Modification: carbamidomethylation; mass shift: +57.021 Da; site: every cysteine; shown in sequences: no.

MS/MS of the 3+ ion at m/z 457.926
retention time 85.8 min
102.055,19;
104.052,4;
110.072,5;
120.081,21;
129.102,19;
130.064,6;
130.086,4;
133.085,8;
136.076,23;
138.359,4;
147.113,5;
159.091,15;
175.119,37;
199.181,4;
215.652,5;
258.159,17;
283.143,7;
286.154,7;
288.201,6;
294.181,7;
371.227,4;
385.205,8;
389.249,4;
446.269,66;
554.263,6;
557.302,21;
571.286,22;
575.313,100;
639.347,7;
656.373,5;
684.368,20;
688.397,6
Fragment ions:
102.055	E immonium
159.091	W immonium
175.119	y1
258.159	a2
286.154	b2
288.201	y2
385.205	int. VGLD
389.249	y3
446.269	y4
557.302	y5-H2O
571.286	b5
575.313	y5
656.373	a6
684.368	b6
688.397	y6
Match: WVGLDLLEGTIR
ID confidence: very high, 99%
Calculated monoisotopic mass: 1370.7558 Da
Intensity explained: 72%
Bond coverage: 8 of 11
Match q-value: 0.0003
Source protein: T-complex protein 1 subunit alpha (100115577, A0A7M7G490)
Position in protein: 488-499
Species: Nasonia vitripennis
Measured neutral mass: 1370.756 Da
Residues the ladder does not order: W1-V2, G3-D5

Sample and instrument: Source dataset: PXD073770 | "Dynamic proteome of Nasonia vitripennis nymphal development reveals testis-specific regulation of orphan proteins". Sampled organism(s): Nasonia vitripennis. Digestion was done with trypsin. Spectrometer: Q Exactive HF.